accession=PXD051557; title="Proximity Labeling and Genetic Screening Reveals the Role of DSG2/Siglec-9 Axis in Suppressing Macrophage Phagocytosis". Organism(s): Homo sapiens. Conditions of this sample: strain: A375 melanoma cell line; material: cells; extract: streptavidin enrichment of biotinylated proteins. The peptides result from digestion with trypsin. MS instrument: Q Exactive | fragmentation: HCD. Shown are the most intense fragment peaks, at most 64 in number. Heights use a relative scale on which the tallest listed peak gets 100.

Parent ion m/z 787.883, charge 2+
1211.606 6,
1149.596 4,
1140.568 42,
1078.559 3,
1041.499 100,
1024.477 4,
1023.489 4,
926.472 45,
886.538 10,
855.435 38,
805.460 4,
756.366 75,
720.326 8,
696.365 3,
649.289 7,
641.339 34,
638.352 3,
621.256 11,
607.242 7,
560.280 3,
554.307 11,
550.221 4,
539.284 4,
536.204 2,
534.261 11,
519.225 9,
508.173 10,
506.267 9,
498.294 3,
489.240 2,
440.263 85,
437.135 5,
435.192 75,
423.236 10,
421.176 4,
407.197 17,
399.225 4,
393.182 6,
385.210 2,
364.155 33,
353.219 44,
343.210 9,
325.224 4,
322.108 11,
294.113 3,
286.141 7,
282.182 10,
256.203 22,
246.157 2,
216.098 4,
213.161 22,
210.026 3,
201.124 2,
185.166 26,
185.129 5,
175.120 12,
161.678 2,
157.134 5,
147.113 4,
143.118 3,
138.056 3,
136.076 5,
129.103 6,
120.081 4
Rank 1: LVC[+47.9847]AVDAVDSNPPAR
Assignment confidence: 0.90
Source protein: Sialic acid-binding Ig-like lectin 9 (SIGLEC9, Q9Y336)
Fragment matches: [(175.120, "y1"), (185.166, "a2"), (213.161, "b2"), (246.157, "y2"), (286.141, "internal AVD"), (322.108, "internal VC[+47.9847]A"), (343.210, "y3"), (364.155, "b3"), (385.210, "internal VDAV"), (407.197, "a4"), (421.176, "internal VC[+47.9847]AV"), (423.236, "y4-NH3"), (435.192, "b4"), (437.135, "internal C[+47.9847]AVD"), (440.263, "y4"), (506.267, "a5"), (534.261, "b5"), (554.307, "y5"), (641.339, "y6"), (649.289, "b6"), (720.326, "b7"), (756.366, "y7"), (855.435, "y8"), (926.472, "y9"), (1023.489, "y10-H2O"), (1024.477, "y10-NH3"), (1041.499, "y10"), (1140.568, "y11"), (1211.606, "y12")]